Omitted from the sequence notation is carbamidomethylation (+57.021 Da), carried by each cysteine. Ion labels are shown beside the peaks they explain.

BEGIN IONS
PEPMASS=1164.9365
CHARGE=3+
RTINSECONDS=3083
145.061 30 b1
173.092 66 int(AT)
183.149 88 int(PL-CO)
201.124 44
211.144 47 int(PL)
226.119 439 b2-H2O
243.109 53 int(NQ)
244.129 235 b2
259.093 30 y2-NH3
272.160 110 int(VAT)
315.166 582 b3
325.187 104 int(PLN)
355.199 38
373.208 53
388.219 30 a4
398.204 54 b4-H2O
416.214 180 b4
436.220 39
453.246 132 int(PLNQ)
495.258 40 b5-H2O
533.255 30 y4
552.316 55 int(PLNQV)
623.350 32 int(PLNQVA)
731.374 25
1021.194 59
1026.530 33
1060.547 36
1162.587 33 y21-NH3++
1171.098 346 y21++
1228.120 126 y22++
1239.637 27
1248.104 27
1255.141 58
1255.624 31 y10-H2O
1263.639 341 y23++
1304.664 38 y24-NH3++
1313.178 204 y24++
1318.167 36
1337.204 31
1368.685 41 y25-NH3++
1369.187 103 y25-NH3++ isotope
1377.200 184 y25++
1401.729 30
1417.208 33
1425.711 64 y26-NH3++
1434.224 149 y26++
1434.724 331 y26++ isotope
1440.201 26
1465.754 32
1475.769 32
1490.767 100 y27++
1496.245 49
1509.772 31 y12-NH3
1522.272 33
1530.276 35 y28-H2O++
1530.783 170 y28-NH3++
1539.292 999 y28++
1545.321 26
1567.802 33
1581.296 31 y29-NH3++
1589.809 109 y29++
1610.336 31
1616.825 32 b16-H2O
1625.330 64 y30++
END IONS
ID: (carb)-TVATPLNQVANPNSAIFGGARPREEVVQKEQE - 90%
Mods: carbamylation on the N-terminus | Formula: C149H242N46O51 | Calculated monoisotopic mass: 3491.7757 Da | Precursor error: +3.4 ppm | Matched intensity: 88% | Cleavages seen: 12 of 31 | Protein's organism: Homo sapiens | Neutral mass: 3491.788 Da | Order taken from the database: P12-Q28, K29-E32

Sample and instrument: organism=Homo sapiens. Sample details: clinical group: histologically normal; time: adult; material: natural killer cells; extract: basic reversed-phase peptide fractionation; method: basic reversed-phase fractionation, LTQ Orbitrap Elite; fraction: 16. Spectra were acquired by HCD fragmentation.